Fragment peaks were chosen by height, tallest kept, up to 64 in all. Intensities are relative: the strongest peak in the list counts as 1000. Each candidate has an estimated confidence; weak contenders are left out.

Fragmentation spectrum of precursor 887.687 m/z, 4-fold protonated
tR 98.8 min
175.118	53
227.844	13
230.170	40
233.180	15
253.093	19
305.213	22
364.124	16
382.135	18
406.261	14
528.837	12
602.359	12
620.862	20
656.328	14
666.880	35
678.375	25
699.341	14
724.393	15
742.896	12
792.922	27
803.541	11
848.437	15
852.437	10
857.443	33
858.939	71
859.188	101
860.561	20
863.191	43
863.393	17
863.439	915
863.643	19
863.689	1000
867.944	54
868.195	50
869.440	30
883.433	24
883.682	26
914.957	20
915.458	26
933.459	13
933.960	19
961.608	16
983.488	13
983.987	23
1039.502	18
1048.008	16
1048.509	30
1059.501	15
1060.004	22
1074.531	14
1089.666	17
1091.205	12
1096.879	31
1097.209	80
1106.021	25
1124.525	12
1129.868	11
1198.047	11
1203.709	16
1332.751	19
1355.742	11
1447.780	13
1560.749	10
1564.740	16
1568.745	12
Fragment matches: 175.118 [y1] | 305.213 [tag ion] | 406.261 [b1] | 528.837 [b4^2+] | 602.359 [y9^2+] | 620.862 [b6-H3PO4^2+] | 666.880 [y10^2+] | 678.375 [b7-H3PO4^2+] | 724.393 [y11^2+] | 742.896 [b8-H3PO4^2+] | 792.922 [y12^2+] | 803.541 [y4] | 848.437 [y13-H2O^2+] | 857.443 [y13^2+] | 860.561 [y5] | 863.191 [parent-H3PO4^4+] | 883.433 [parent-NH3^4+] | 883.682 [parent-NH3^4+ iso1] | 914.957 [y14^2+] | 915.458 [y14^2+ iso1] | 933.459 [b11-H3PO4^2+] | 933.960 [b11-H3PO4^2+ iso1] | 961.608 [y6] | 983.488 [y15^2+] | 983.987 [y15^2+ iso1] | 1039.502 [y16-NH3^2+] | 1048.008 [y16^2+] | 1048.509 [y16^2+ iso1] | 1059.501 [b13-H3PO4^2+] | 1060.004 [b13-H3PO4^2+ iso1] | 1089.666 [y8] | 1203.709 [y9] | 1332.751 [y10] | 1355.742 [b7-H3PO4] | 1447.780 [y11] | 1564.740 [b8-H2O]
Interpretation: [+304.2071]-TK[+304.2071]FAS[+79.9663]DDEHDEHDENGATGPVK[+304.2071]R (98%)
Modified residues: a TMTpro tag on the N-terminus, a TMTpro tag on K2, phosphorylation on S5 and a TMTpro tag on K22; Calculated monoisotopic mass: 3546.7198 Da; Matched intensity: 22%; Bonds covered: 15 of 22; Neutral mass: 3546.719 Da

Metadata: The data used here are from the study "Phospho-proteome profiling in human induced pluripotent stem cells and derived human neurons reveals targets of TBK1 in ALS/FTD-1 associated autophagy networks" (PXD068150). Source species: Homo sapiens. Cell pellets lysed in guanidine HCl, reduced, alkylated, LysC/trypsin digested, TMTpro 18-plex labelled and pooled; TiO2 phosphopeptide enrichment with flow-through kept; high-pH reversed-phase fractionation; Orbitrap LC-MS/MS with HCD MS2. The sample: method: TMTpro 18-plex, Orbitrap HCD MS2. Cleavage enzyme: trypsin. Fragmentation technique: HCD.